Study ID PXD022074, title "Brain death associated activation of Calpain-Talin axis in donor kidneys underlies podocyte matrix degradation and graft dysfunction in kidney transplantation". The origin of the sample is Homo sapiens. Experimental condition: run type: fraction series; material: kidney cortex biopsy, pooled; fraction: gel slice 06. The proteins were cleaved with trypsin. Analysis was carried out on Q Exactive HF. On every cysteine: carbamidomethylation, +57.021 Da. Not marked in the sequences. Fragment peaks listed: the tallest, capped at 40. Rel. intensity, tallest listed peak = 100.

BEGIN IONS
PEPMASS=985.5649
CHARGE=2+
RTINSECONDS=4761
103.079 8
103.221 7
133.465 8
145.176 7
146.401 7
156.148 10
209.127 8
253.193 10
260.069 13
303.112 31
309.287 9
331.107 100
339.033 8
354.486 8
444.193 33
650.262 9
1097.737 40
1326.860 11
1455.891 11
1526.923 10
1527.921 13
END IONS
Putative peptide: (ac)-CGAIAEQTPILLLFLLR 40%; something unlisted 60%
Neutral mass: 1969.115 Da
Fragment ions: 260.07 [b2], 303.11 [a3], 331.11 [b3], 444.19 [b4], 1097.74 [y9], 1326.86 [y11], 1455.89 [y12], 1526.92 [y13], 1527.92 [y13 isotope]